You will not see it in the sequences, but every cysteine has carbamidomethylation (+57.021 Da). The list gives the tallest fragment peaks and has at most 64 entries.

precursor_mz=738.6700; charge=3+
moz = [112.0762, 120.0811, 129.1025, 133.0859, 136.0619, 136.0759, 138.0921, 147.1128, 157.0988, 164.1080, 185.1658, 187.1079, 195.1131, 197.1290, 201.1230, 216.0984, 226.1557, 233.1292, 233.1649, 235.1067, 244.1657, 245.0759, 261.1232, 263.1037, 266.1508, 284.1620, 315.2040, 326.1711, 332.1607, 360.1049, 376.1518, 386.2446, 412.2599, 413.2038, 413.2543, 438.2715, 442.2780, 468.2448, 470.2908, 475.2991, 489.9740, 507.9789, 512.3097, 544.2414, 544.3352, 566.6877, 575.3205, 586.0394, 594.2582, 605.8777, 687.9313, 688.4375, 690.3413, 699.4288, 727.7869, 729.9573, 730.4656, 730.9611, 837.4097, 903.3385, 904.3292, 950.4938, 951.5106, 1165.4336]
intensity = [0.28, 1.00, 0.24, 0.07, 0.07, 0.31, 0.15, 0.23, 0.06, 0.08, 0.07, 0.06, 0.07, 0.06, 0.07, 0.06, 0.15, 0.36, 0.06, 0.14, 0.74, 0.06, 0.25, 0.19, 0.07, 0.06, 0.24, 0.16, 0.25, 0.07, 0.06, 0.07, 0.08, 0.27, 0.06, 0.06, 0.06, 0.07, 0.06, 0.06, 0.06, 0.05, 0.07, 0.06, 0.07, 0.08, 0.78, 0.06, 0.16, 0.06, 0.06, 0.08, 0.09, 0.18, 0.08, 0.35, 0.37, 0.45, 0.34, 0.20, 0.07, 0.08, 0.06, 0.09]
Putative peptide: SPVEMDEDFDVIFDPYAPK
Estimated confidence: very strong, 99%
Modified residues: none
Formula: C101H144N20O34S
Error: +0.3 ppm
Share of listed intensity explained: 63%
Bonds covered: 12 of 18
Protein: Supervillin (SVIL, O95425)
Fragment annotation: imm F = 120.0811, y1-H2O = 129.1025, imm Y = 136.0759, y1 = 147.1128, a2 = 157.0988, internal PV = 197.1290, y2-H2O = 226.1557, internal PY-CO = 233.1292, internal YA = 235.1067, y2 = 244.1657, internal DE = 245.0759, internal PY = 261.1232, internal DF = 263.1037, b3-H2O = 266.1508, b3 = 284.1620, y3 = 315.2040, internal PVE = 326.1711, internal PYA = 332.1607, internal DED = 360.1049, internal DPY = 376.1518, b4 = 413.2038, b5 = 544.2414, y5 = 575.3205, y6 = 690.3413, y7 = 837.4097, b8 = 903.3385, y8 = 950.4938, b10 = 1165.4336

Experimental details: Species: Homo sapiens. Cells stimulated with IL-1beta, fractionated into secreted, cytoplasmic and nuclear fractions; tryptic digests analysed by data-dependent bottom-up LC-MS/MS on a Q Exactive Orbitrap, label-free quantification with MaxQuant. Sample conditions: strain: HUVEC (primary human umbilical vein endothelial cells); material: endothelial cells; treatment: interleukin 1-beta; extract: nuclear protein fraction; method: label-free DDA, Q Exactive. The digesting enzyme was trypsin. Fragmentation | HCD.